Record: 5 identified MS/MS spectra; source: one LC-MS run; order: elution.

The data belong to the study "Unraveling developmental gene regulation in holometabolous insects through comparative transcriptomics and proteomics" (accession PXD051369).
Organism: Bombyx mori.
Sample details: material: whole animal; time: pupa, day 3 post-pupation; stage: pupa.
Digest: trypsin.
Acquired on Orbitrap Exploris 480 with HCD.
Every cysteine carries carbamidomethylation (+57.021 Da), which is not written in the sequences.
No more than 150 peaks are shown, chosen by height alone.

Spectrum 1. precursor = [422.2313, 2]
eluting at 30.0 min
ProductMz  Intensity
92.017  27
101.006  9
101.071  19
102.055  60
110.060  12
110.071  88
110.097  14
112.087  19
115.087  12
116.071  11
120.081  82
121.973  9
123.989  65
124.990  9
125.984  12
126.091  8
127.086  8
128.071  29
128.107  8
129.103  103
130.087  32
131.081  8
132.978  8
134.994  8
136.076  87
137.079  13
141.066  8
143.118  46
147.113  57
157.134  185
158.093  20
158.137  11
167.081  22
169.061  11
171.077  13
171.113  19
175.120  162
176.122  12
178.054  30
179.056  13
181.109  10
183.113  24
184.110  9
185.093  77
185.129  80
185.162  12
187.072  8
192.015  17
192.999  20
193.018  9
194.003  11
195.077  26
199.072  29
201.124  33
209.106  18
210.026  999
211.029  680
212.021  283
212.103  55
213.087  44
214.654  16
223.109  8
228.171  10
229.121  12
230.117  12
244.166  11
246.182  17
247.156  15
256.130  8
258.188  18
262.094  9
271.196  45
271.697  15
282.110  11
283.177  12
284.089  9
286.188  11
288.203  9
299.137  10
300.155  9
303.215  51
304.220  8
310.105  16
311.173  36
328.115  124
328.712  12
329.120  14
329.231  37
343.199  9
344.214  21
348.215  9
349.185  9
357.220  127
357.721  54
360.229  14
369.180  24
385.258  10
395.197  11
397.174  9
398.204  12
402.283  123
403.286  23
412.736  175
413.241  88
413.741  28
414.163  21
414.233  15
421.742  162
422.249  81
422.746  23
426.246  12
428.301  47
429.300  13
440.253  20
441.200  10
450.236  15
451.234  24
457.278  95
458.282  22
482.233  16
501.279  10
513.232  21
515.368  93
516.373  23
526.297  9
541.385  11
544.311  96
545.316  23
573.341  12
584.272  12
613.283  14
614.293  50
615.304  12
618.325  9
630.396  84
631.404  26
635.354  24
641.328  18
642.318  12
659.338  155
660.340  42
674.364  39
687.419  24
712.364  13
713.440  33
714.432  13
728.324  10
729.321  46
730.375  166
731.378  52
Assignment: LADSPNVK, very high
Assignments: {"129.103": "y1-H2O+", "130.087": "y1-NH3+", "147.113": "y1+", "157.134": "a2+", "158.137": "a2+ iso1", "185.129": "b2+", "228.171": "y2-H2O+", "246.182": "y2+", "300.155": "b3+", "343.199": "y3-NH3+", "360.229": "y3+", "369.180": "b4-H2O+", "440.253": "y4-NH3+", "457.278": "y4+", "458.282": "y4+ iso1", "526.297": "y5-H2O+", "544.311": "y5+", "545.316": "y5+ iso1", "641.328": "y6-H2O+", "659.338": "y6+", "660.340": "y6+ iso1", "712.364": "y7-H2O+", "730.375": "y7+", "731.378": "y7+ iso1"}

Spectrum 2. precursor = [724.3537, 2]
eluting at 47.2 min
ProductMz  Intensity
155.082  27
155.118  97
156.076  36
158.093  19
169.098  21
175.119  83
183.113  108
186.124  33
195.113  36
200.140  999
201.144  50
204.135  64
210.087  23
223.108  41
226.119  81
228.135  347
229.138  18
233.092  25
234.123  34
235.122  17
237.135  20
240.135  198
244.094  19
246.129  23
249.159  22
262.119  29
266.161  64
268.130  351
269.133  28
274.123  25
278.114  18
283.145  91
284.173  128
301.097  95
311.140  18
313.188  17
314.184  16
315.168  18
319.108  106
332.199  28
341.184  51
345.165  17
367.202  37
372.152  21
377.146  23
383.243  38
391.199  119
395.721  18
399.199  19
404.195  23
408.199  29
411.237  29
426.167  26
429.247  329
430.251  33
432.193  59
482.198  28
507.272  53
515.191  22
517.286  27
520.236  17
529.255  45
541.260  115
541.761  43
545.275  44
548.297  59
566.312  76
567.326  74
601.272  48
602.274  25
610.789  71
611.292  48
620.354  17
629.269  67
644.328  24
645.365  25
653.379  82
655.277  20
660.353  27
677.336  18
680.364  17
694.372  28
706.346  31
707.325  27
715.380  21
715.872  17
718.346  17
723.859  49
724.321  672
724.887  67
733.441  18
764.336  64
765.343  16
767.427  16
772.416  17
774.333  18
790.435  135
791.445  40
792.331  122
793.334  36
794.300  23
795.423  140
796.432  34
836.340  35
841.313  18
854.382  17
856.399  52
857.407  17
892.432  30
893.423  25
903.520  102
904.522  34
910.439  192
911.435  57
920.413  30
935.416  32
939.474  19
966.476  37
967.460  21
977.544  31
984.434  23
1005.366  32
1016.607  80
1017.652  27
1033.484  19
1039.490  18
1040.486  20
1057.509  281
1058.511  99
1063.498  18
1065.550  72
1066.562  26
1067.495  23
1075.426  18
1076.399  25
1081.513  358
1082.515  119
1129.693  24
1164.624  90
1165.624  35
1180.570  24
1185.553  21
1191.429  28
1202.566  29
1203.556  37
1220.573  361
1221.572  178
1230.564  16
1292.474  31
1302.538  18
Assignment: NIYFDTQHPQGK, very high
Assignments: {"186.124": "y2-H2O+", "200.140": "a2+", "201.144": "a2+ iso1", "204.135": "y2+", "226.119": "internal-PQ", "228.135": "b2+", "229.138": "b2+ iso1", "283.145": "internal-YF-CO", "311.140": "internal-YF", "314.184": "y3-H2O+", "315.168": "y3-NH3+", "391.199": "b3+", "411.237": "y4-H2O+", "426.167": "internal-YFD", "429.247": "y4+", "430.251": "y4+ iso1", "482.198": "internal-DTQH", "529.255": "y9++", "566.312": "y5+", "610.789": "y10++", "611.292": "y10++ iso1", "677.336": "y6-NH3+", "694.372": "y6+", "892.432": "y8-H2O+", "910.439": "y8+", "911.435": "y8+ iso1", "1039.490": "y9-H2O+", "1040.486": "y9-NH3+", "1057.509": "y9+", "1058.511": "y9+ iso1", "1202.566": "y10-H2O+", "1203.556": "y10-NH3+", "1220.573": "y10+", "1221.572": "y10+ iso1"}

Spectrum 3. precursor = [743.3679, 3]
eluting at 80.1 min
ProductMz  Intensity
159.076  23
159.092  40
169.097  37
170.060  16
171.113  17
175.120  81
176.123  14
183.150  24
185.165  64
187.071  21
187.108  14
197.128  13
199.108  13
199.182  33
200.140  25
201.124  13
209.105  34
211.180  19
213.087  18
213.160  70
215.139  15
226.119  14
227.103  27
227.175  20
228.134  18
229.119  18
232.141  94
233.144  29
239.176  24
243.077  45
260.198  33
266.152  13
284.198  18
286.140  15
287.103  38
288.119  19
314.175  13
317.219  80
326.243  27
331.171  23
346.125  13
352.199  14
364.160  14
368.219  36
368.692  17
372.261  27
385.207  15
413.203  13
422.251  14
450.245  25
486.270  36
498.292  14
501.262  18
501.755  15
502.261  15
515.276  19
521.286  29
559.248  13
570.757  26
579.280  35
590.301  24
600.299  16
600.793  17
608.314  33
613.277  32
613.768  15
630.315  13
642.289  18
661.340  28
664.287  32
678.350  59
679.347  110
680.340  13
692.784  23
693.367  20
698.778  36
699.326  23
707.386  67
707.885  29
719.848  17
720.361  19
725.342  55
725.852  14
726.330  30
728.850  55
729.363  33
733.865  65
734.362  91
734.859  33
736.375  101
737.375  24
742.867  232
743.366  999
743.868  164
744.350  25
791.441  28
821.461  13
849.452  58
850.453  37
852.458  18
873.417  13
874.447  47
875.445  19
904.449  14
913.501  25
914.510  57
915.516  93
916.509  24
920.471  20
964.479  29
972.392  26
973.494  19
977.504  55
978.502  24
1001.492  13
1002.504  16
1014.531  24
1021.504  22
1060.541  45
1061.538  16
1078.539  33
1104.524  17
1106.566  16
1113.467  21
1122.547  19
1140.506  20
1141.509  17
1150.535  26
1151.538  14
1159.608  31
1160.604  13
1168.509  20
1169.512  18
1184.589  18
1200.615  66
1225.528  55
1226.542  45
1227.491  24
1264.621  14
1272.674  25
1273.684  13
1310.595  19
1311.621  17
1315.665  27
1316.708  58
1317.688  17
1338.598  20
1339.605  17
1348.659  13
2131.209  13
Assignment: HAAGLASAGIDGETGEIVDM[Oxidation]AVK, very high
Assignments: {"209.105": "b2+", "286.140": "internal-GID", "288.119": "internal-GET", "317.219": "y3+", "331.171": "b8-H2O++", "368.692": "b9++", "422.251": "a5+", "450.245": "b5+", "521.286": "b6+", "579.280": "y5+", "590.301": "b7-H2O+", "608.314": "b7+", "661.340": "b8-H2O+", "678.350": "y6+", "679.347": "b8+", "736.375": "b9+", "737.375": "b9+ iso1", "743.366": "parent+++", "791.441": "y7+", "821.461": "a10+", "849.452": "b10+", "850.453": "b10+ iso1", "913.501": "y9-CH4SO+", "920.471": "y8+", "964.479": "b11+", "977.504": "y9+", "978.502": "y9+ iso1", "1001.492": "y21-H2O++", "1021.504": "b12+", "1060.541": "y10-H2O+", "1061.538": "y10-H2O+ iso1", "1078.539": "y10+", "1122.547": "a13+", "1150.535": "b13+", "1151.538": "b13+ iso1", "1200.615": "y12-CH4SO+", "1264.621": "y12+"}

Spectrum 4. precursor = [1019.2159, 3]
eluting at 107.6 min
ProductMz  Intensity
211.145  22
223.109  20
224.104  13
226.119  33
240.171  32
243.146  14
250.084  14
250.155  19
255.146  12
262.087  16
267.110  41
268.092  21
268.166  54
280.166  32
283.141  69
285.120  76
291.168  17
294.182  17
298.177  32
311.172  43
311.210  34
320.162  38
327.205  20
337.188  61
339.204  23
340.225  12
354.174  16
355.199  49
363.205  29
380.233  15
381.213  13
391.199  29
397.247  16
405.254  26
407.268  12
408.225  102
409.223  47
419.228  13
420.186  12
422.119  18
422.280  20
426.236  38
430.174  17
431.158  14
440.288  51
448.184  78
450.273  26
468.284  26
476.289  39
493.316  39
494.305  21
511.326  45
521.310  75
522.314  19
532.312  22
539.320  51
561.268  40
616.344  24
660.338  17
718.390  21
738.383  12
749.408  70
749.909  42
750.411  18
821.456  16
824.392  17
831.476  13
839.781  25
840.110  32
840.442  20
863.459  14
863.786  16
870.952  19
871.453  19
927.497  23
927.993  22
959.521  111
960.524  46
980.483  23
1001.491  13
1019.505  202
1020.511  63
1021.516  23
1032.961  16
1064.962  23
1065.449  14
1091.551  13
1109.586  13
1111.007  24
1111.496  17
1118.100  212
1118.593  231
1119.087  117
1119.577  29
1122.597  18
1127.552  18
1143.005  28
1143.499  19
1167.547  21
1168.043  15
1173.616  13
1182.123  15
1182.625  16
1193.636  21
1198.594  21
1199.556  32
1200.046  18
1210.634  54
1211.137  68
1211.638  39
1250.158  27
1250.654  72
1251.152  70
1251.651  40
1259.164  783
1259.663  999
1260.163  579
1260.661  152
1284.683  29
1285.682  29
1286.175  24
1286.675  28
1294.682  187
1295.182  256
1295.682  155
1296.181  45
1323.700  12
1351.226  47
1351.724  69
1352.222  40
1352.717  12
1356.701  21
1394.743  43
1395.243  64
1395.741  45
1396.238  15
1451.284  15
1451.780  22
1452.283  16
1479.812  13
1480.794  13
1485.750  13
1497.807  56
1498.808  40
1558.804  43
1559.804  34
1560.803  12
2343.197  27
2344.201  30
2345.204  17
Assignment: GPLSLAPGQPANVLGADGRPLDTLEVNLDR, high
Assignments: {"211.145": "internal-PL", "226.119": "internal-QP", "240.171": "a3+", "250.155": "b3-H2O+", "268.166": "b3+", "280.166": "internal-PLS-H2O", "283.141": "internal-PGQ", "298.177": "internal-PLS", "327.205": "a4+", "337.188": "b4-H2O+", "339.204": "internal-LAPG", "355.199": "b4+", "440.288": "a5+", "450.273": "b5-H2O+", "468.284": "b5+", "511.326": "a6+", "521.310": "b6-H2O+", "522.314": "b6-H2O+ iso1", "539.320": "b6+", "616.344": "y5+", "749.408": "y13++", "749.909": "y13++ iso1", "750.411": "y13++ iso2", "821.456": "b9+", "870.952": "y16++", "871.453": "y16++ iso1", "927.497": "y17++", "927.993": "y17++ iso1", "959.521": "y8+", "960.524": "y8+ iso1", "1109.586": "y21-NH3++", "1118.100": "y21++", "1118.593": "y21++ iso1", "1119.087": "y21++ iso2", "1173.616": "y22-NH3++", "1182.123": "y22++", "1182.625": "y22++ iso1", "1210.634": "y23++", "1211.137": "y23++ iso1", "1211.638": "y23++ iso2", "1250.158": "y24-H2O++", "1250.654": "y24-NH3++", "1251.152": "y24-NH3++ iso1", "1251.651": "y24-NH3++ iso2", "1259.164": "y24++", "1259.663": "y24++ iso1", "1260.163": "y24++ iso2", "1260.661": "y24++ iso3", "1284.683": "y11+", "1285.682": "y11+ iso1", "1286.675": "y11+ iso2", "1294.682": "y25++", "1295.182": "y25++ iso1", "1295.682": "y25++ iso2", "1296.181": "y25++ iso3", "1351.226": "y26++", "1351.724": "y26++ iso1", "1352.222": "y26++ iso2", "1352.717": "y26++ iso3", "1394.743": "y27++", "1395.243": "y27++ iso1", "1395.741": "y27++ iso2", "1396.238": "y27++ iso3", "1451.284": "y28++", "1451.780": "y28++ iso1", "1452.283": "y28++ iso2", "1480.794": "y13-NH3+", "1497.807": "y13+", "1498.808": "y13+ iso1"}
Another precursor seems to contribute: M[Oxidation]NCMEYAYQLWLQGSK (2+, m/z 1019.44): b2+ 262.087, y3+ 291.168, y4+ 419.228, b3+ 422.119, y5+ 532.312, y6+ 718.390, y7+ 831.476, y9+ 1122.597, y10+ 1193.636, y11+ 1356.701, y12+ 1485.750

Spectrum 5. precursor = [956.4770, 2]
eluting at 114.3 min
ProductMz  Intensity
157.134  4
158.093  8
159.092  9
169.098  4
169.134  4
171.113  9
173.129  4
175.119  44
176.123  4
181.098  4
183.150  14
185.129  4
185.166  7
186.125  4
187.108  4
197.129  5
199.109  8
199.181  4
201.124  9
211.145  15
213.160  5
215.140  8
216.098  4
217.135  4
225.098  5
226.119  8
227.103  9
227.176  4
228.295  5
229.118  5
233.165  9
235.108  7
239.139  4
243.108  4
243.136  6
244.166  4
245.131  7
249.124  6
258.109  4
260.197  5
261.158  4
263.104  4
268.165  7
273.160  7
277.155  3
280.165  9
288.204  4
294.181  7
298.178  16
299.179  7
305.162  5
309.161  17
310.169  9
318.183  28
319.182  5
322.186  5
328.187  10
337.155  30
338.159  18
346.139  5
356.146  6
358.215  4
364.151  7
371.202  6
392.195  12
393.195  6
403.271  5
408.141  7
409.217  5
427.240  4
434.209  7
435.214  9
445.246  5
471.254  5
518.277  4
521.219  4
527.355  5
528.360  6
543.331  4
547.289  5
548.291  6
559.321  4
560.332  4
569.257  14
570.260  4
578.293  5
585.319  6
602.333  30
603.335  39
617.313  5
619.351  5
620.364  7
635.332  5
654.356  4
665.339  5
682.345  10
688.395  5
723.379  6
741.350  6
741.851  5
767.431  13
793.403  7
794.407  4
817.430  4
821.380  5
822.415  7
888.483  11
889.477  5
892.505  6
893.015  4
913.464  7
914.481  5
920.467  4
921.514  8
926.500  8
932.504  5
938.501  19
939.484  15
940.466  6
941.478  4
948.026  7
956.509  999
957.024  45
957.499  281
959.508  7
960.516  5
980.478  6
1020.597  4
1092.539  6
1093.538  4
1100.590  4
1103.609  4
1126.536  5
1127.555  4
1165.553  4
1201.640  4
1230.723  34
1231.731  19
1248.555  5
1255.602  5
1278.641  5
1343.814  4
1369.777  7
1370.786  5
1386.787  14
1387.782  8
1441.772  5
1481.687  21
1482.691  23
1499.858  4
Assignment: LGFIPEEWFQFFHSK, high
Assignments: {"159.092": "immonium W", "171.113": "b2+", "318.183": "b3+", "371.202": "y3+", "518.277": "y4+", "665.339": "y5+", "741.350": "y11++", "741.851": "y11++ iso1", "793.403": "y6+", "794.407": "y6+ iso1", "940.466": "y7+", "1126.536": "y8+", "1255.602": "y9+", "1481.687": "y11+", "1482.691": "y11+ iso1"}